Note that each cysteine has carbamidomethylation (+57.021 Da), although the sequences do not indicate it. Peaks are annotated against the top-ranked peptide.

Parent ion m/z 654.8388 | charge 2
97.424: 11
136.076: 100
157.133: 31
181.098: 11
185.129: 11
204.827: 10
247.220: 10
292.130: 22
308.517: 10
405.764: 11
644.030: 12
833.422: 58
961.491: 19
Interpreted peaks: y7 833.422, y8 961.491, b2 185.129, a2 157.133, internal YQ 292.130, Y immonium 136.076
ID: ALYQASSHYIR - fairly high, 90%
Modifications: none
Matched intensity: 77%
Backbone bonds with an ion: 3 of 10
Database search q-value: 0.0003
Source protein: Geranylgeranyl pyrophosphate synthase (gds, A0A060HP95)
Species: Nitrososphaera viennensis
Measured neutral mass: 1307.663 Da

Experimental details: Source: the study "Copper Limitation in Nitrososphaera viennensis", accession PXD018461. The sample was prepared from Nitrososphaera viennensis EN76. Sample details: strain: EN76; material: cells; treatment: copper limitation (TETA chelator); time: 13 days; extract: TRIzol protein extract. The digestion used trypsin. The instrument was Q Exactive Plus. The software merged each recognised isotope cluster into one peak at charge 1.